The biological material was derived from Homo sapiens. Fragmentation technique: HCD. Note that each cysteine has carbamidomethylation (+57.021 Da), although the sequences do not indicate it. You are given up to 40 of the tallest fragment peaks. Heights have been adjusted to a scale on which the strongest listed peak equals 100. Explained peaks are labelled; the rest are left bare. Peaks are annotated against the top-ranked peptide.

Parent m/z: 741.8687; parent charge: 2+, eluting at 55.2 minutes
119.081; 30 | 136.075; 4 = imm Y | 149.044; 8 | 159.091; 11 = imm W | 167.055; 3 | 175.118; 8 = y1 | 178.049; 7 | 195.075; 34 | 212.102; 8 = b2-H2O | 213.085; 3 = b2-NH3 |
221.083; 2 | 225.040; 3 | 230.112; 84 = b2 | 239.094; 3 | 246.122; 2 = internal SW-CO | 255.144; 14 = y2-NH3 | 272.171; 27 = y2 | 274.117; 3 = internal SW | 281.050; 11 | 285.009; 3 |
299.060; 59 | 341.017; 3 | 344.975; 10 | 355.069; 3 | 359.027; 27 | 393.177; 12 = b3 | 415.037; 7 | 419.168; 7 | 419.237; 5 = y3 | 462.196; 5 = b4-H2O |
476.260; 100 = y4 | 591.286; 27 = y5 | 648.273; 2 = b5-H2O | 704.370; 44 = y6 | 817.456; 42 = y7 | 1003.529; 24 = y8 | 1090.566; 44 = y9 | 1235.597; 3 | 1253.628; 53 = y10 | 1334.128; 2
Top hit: TQYSWLLDGFPR (confidence 0.99)
Modifications: none; Precursor mass error: -5.0 ppm; Share of listed intensity explained: 70%; Bonds covered: 10 of 11; Observed mass: 1481.723 Da; Order taken from the database: T1-Q2